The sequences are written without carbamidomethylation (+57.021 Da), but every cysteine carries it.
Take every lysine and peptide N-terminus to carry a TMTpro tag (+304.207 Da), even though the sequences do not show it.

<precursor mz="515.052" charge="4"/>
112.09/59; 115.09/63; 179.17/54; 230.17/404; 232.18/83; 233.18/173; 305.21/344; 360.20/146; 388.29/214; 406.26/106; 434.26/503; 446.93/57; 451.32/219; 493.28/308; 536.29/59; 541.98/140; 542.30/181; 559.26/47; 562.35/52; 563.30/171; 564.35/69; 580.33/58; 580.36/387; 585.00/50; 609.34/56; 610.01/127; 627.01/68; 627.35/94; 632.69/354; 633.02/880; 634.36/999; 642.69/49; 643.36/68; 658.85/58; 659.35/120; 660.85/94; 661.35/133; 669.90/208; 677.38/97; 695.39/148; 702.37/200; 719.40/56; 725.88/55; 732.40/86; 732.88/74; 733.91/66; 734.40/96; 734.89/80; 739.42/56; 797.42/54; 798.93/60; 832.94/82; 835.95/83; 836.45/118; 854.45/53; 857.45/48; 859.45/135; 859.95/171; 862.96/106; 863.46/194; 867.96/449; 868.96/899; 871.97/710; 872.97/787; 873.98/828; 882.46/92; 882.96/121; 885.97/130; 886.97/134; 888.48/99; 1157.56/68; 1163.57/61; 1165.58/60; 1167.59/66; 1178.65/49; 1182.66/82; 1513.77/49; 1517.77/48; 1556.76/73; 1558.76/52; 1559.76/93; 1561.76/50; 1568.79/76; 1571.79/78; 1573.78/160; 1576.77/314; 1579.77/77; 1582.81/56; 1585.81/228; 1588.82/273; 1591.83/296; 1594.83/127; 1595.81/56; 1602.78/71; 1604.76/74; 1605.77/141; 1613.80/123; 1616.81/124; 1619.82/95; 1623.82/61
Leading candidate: EERPNKDEK
Chance of being right: 0.99
PTMs: only the fixed ones
Formula: C70[13C]21H152N18[15N]6O28
Monoisotopic mass: 2056.1735 Da
Share of listed intensity explained: 20%
Cleavages seen: 7 of 8
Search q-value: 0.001
Source protein: THO complex subunit 2 (THOC2, Q8NI27)
Protein's organism: Homo sapiens
Precursor neutral mass: 2056.179 Da
Marked peaks: b1 at 434.26; y2 at 580.36; intact tag at 305.21; b7+++ at 493.28; y1 at 451.32; y6++ at 669.90; b3-NH3 at 702.37; b2 at 563.30; y3 at 695.39; b3++ at 360.20; y8+++ at 541.98; a1 at 406.26; y3-H2O at 677.38; y4++ at 564.35; imm(R-NH3) at 112.09; b8+++ at 536.29; y6+++ at 446.93; b3 at 719.40; b7++ at 739.42; y2-H2O at 562.35

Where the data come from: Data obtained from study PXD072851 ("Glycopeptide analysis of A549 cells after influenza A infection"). Cells lysed in strong lysis buffer, trypsin digestion, TMT labelling, glycopeptide enrichment with phenylboronic acid beads (glyco proteome), off-line pre-fractionation, nano-LC-MS/MS on Orbitrap (Q Exactive Plus / Exploris 480). The sample: organism: Homo sapiens; influenza A virus; strain: A549; material: cells; fraction: F14. Digestion of the proteins employed trypsin. The fragmentation method was HCD.